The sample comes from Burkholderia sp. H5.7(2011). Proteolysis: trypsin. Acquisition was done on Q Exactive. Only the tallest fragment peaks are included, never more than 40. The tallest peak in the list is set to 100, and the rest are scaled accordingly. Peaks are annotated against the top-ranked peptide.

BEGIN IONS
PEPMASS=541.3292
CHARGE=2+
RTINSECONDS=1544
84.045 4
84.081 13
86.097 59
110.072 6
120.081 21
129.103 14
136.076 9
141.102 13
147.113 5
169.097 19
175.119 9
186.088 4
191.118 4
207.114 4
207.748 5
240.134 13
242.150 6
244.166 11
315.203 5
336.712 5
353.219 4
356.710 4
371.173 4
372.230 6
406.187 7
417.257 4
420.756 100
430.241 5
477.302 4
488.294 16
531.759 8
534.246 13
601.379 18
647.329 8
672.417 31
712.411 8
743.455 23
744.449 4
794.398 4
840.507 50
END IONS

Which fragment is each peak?
y8++ 420.756; immonium L/I 86.097; y8 840.507; y6 672.417; y7 743.455; int PA 169.097; y5 601.379; y4 488.294; y1-H2O 129.103; int PA-CO 141.102; immonium K-NH3 84.081; int PAA 240.134; y7++ 372.230; b3 242.150; y6++ 336.712; y1 147.113; y3 417.257; int LPAA 353.219; int AN 186.088; y9++ 477.302

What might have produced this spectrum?
AGLPAALANRK, probability 0.99

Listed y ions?
y1, y3, y4, y5, y6, y7, y8 and y9.

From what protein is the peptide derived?
Arginine biosynthesis bifunctional protein ArgJ (argJ, A0A8I1AMP2, Burkholderia cepacia), residues 137 to 147.

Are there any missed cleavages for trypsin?
The number of missed sites is 1: after R10.

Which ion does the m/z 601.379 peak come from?
m/z: 601.379 | Ion: y5 | Description: the last 5 residues (LANRK), charge 1+